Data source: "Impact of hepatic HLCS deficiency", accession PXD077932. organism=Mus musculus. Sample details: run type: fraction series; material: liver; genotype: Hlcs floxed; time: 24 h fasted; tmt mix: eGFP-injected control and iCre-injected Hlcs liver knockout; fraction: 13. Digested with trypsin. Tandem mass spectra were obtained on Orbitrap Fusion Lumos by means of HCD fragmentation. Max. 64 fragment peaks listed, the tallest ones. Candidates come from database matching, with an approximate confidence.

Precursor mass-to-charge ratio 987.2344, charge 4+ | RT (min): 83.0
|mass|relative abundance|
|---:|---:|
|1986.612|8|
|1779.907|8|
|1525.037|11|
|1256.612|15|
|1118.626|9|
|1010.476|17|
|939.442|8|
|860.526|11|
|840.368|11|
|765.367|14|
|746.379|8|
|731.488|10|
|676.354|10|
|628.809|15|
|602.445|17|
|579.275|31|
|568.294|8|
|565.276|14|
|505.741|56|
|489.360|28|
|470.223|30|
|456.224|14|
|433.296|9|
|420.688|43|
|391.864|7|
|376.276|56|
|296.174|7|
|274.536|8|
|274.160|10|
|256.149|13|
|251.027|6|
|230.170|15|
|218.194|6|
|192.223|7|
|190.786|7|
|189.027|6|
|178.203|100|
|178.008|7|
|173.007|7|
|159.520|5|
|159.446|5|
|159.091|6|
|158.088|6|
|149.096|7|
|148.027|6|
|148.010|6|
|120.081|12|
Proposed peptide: [TMT6plex]-ADHGDDVAFVFGSYLWDM[Oxidation]NLDLTEEEELLK[TMT6plex], 90%
Formula: C172[13C]8H267N37[15N]2O58S
Calculated monoisotopic mass: 3944.9072 Da
Mass error: +0.3 ppm
Explained intensity: 55%
Bonds covered: 10 of 29
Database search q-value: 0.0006
Organism: Mus musculus
Explained peaks: 376.276: y1, 489.360: y2, 602.445: y3, 731.488: y4, 860.526: y5, 840.368: b6, 420.688: b6^2, 939.442: b7, 470.223: b7^2, 1010.476: b8, 505.741: b8^2, 579.275: b9^2, 1256.612: b10, 628.809: b10^2, 765.367: b13-18^2, 120.081: imm F, 159.091: imm W, 230.170: cleaved tag